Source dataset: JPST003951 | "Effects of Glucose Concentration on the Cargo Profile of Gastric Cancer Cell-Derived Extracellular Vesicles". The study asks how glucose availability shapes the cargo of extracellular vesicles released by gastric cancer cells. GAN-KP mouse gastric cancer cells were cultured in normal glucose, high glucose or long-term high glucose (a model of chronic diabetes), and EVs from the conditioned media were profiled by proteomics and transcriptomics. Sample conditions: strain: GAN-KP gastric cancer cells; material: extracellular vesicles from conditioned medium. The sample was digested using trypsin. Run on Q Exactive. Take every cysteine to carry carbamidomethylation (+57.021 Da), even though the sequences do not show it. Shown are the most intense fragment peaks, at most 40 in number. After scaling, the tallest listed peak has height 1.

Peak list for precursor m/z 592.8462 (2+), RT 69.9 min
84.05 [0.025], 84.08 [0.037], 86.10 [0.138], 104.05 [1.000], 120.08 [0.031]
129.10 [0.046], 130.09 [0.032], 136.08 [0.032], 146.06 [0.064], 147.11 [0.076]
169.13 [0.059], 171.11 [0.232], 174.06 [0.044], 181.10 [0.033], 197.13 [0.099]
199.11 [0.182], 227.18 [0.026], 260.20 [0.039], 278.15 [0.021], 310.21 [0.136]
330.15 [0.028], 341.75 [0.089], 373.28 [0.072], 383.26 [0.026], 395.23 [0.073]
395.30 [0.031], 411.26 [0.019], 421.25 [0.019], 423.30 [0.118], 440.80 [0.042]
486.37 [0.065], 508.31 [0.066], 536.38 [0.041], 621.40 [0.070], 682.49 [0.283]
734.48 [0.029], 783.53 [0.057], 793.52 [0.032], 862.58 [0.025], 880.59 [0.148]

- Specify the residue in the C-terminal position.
  Residue: lysine (K).

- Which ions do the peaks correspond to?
  104.05 [M immonium] | 682.49 [y6] | 171.11 [internal PT-CO] | 199.11 [internal PT] | 880.59 [y8] | 86.10 [L/I immonium] | 310.21 [internal PVI] | 423.30 [internal PVIL] | 197.13 [internal PV] | 341.75 [y6²⁺] | 147.11 [y1] | 395.23 [internal PTPV] | 373.28 [y3] | 621.40 [internal PTPVIL] | 508.31 [internal PTPVI] | 486.37 [y4] | 146.06 [a1] | 169.13 [internal PV-CO] | 783.53 [y7] | 129.10 [y1-H2O] | 174.06 [b1] | 440.80 [y8²⁺] | 536.38 [internal PVILL] | 260.20 [y2] | 84.08 [K-NH3 immonium] | 181.10 [internal PT-H2O] | 130.09 [y1-NH3] | 330.15 [internal MPT] | 227.18 [internal IL] | 383.26 [y7-H2O²⁺] | 862.58 [y8-H2O] | 411.26 [internal TPVI]

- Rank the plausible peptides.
  (ac)-MMPTPVILLK (prob. 99%)

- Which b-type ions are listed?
  b1.

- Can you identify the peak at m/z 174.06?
  That peak, m/z 174.06, is b1: the first residue (M), charge 1+.

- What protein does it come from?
  T-complex protein 1 subunit eta (Cct7, P80313), residues 1 to 10.

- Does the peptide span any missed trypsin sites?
  No.